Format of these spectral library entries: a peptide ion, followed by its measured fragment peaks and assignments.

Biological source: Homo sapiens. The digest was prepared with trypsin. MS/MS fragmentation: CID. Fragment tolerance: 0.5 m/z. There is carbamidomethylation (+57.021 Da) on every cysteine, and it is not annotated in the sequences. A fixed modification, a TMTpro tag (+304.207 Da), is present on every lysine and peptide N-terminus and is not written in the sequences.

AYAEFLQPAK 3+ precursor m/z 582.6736
242.2; 5
310.2; 41 = y3^2
310.7; 22
311.3; 3
365.2; 4
365.8; 4
374.2; 7 = y4^2
374.7; 4
376.2; 2
389.3; 3
443.7; 19 = b5^2
444.2; 13
444.7; 3
451.3; 17 = y1
452.3; 5 = y1 isotope
499.2; 2
499.8; 4
500.3; 55
500.7; 56 = b6^2
501.3; 12
522.4; 9 = y2
523.4; 3 = y2 isotope
532.3; 2
533.3; 2
539.3; 2 = b2
550.3; 2
551.2; 2
561.6; 3
562.6; 2
563.6; 2
564.3; 16 = b7^2
564.8; 16
565.3; 8
566.2; 2
570.0; 2
570.4; 3
571.1; 2
573.8; 2
574.3; 2
598.8; 2
599.3; 2
612.8; 2
613.4; 3
618.4; 3
619.4; 100 = y3
620.4; 41 = y3 isotope
621.3; 5
633.4; 2
648.2; 2
648.7; 3
649.3; 2
730.4; 4 = y4-17
739.4; 12 = b4
740.4; 5 = b4 isotope
747.5; 5 = y4
748.4; 2 = y4 isotope
886.4; 22 = b5
887.4; 17
888.4; 4
999.5; 6 = b6
1000.5; 6
1127.6; 16 = b7
1128.6; 18
1129.5; 6
Confidence: 0.99

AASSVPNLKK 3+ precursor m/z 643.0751
321.2; 48
349.2; 13
366.3; 14
376.3; 17 = b1
448.3; 12
451.3; 66 = y1
452.3; 32
453.3; 21
468.3; 11
550.3; 12
570.3; 11
603.3; 17 = b4-18
604.3; 63 = y5^2
604.8; 48
610.9; 20
611.4; 77
613.3; 14
621.3; 28 = b4
622.3; 21
625.3; 26
626.3; 15
628.3; 12
629.1; 14
630.1; 14
631.5; 14
632.5; 15
633.0; 12
633.7; 22
634.2; 42
637.2; 14 = prec-18^3
673.2; 16
702.4; 28 = b5-18
703.4; 14 = b5-18 isotope
720.4; 38 = b5
738.9; 17 = b9^2
740.8; 15
762.7; 13
766.4; 12
770.7; 29
771.2; 13
776.4; 19 = y9^2
777.0; 12
817.4; 12 = b6
848.4; 15
849.4; 17
850.0; 12
883.5; 28 = y2
884.0; 50
884.5; 36
885.0; 22
885.5; 67
886.0; 66
886.5; 82
887.0; 100
887.5; 27
887.9; 15
1124.5; 17
1125.5; 14
1127.6; 18
1128.5; 24
1129.5; 37
1130.6; 43
1131.6; 15
1207.7; 17 = y5
Confidence: 0.99

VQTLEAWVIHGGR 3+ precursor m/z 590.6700
258.1; 8
270.1; 9
289.2; 26 = y3
308.1; 8
317.1; 7
364.7; 21
373.7; 11
374.2; 6
404.2; 13 = b1
412.7; 11 = y7^2
426.1; 71 = y4
427.2; 10 = y4 isotope
429.1; 11
430.6; 7
438.2; 33 = b5^2
438.7; 10
448.1; 19 = y8^2
448.7; 10
451.2; 15
473.7; 20 = b6^2
474.2; 6
496.0; 13
496.7; 5
508.3; 5
532.3; 16 = b2
539.3; 100 = y5
539.8; 7
540.2; 21
541.1; 7
552.8; 7
566.8; 26 = b7^2
567.4; 6
615.4; 24 = b3-18
616.3; 30 = b8^2 or b3-17
616.9; 5
633.3; 43 = b3
634.4; 12 = b3 isotope
638.3; 70 = y6
639.2; 18 = y6 isotope
639.8; 5
640.3; 6
645.3; 15
645.9; 10
741.4; 23 = b10^2
741.8; 12
746.4; 21 = b4
805.4; 7
807.3; 9
807.9; 11
824.4; 45 = y7
825.4; 14 = y7 isotope
873.5; 6
875.5; 34 = b5
876.5; 8 = b5 isotope
895.4; 29 = y8
896.4; 10 = y8 isotope
946.6; 89 = b6
947.5; 22 = b6 isotope
1024.5; 16 = y9
1025.5; 8 = y9 isotope
1132.6; 9 = b7
1133.6; 5 = b7 isotope
1231.6; 8 = b8
1345.7; 6
Confidence: 0.99

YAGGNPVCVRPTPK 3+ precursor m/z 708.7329
332.2; 4
333.2; 4
440.3; 7 = a1
452.3; 3
468.3; 16 = b1
469.3; 4 = b1 isotope
539.3; 8 = b2
548.3; 14 = y2
549.4; 3 = y2 isotope
648.4; 26
649.3; 4
666.4; 10
676.7; 3
677.3; 6
678.8; 5
679.3; 5
679.8; 4
680.4; 4
682.3; 5
687.9; 4
689.8; 7
690.3; 9 = b10^2
690.8; 4
691.4; 11
694.2; 18
694.8; 7
697.3; 4
699.8; 4
700.3; 5
701.2; 3
746.4; 12 = y4
747.4; 5 = y4 isotope
762.6; 3
767.3; 13 = b5
768.4; 5 = b5 isotope
793.4; 9 = y12^2
793.8; 8
828.9; 14
829.4; 20 = y13^2
829.9; 10
910.9; 6
947.0; 5
948.0; 9
948.5; 12
949.0; 7
963.5; 7 = b7
964.5; 4 = b7 isotope
974.4; 5
976.5; 8
976.9; 7
977.5; 3
981.9; 9
982.4; 36
982.9; 48
983.5; 52
984.0; 31
984.5; 50
985.0; 72
985.5; 100
986.0; 66
986.6; 36
997.4; 3
999.5; 4
1261.6; 3
Confidence: 0.99

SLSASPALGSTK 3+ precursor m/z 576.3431
339.8; 1
396.3; 2
404.3; 1
450.3; 1
451.3; 19 = y1
452.3; 3 = y1 isotope
459.7; 7 = b7^2
460.3; 3
463.3; 1
475.4; 4
480.3; 3 = y7-18^2
489.3; 3 = y7^2
505.3; 1
508.3; 2
516.3; 13 = b8^2
516.9; 4
519.3; 2
519.9; 2
528.2; 1
532.4; 3
544.8; 12 = b9^2
545.4; 7
548.4; 3
552.4; 6 = y2
554.8; 1
555.4; 1
558.4; 7
563.8; 4
564.5; 100 = a3
565.9; 1
567.3; 3
567.8; 1
568.4; 1
570.3; 2
588.3; 3 = b10^2
588.9; 2
603.4; 2
610.2; 1
629.4; 1
629.8; 14 = b11-18^2
630.3; 8
630.9; 1
638.3; 1
638.8; 6 = b11^2
639.4; 8 = y3
660.4; 1
663.4; 2
671.4; 2
678.4; 4 = y4-18
679.4; 1 = y4-18 isotope
696.4; 7 = y4
697.4; 2 = y4 isotope
732.4; 1
750.4; 5 = b5
751.4; 1 = b5 isotope
918.5; 4 = b7
919.5; 1 = b7 isotope
991.5; 1
996.5; 1
997.5; 1
1031.6; 1
Confidence: 0.99